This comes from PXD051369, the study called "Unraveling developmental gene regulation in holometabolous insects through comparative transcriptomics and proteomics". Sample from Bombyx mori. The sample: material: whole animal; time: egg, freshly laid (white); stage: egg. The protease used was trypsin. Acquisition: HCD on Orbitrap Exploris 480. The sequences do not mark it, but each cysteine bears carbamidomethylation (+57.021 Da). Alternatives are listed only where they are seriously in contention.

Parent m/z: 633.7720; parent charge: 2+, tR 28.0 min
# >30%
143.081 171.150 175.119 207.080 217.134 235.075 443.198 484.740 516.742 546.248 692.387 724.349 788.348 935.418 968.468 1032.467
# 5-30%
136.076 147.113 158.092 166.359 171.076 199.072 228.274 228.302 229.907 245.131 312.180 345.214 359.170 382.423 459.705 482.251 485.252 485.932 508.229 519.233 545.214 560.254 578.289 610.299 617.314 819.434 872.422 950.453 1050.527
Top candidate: M(ox)SPFNQSM(ox)HR
Estimated probability: 0.99
Next best: n/a
PTMs: oxidation on M1 and oxidation on M8; Molecular formula: C51H79N17O17S2; Precursor mass error: +1.0 ppm; Explained intensity: 65%; Bond coverage: 7 of 9; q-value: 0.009; Protein match: SHSP domain-containing protein (101736652, A0A8R1WFA8); Protein's organism: Bombyx mori; Neutral mass: 1265.529 Da; Order not shown by the fragments: N5-Q6, S7-M8
Marked peaks:
* 158.09 = y1-NH3
* 171.08 = b2-CH4SO
* 175.12 = y1
* 207.08 = a2
* 217.13 = PF-CO internal
* 235.08 = b2
* 245.13 = PF internal
* 312.18 = y2
* 359.17 = PFN internal
* 459.71 = y7-NH3++
* 482.25 = y4-CH4SO
* 484.74 = y8-CH4SO++
* 508.23 = y8-NH3++
* 516.74 = y8++
* 546.25 = y4
* 560.25 = y9++
* 724.35 = y6-CH4SO
* 788.35 = y6
* 935.42 = y7
* 968.47 = y8-CH4SO
* 1032.47 = y8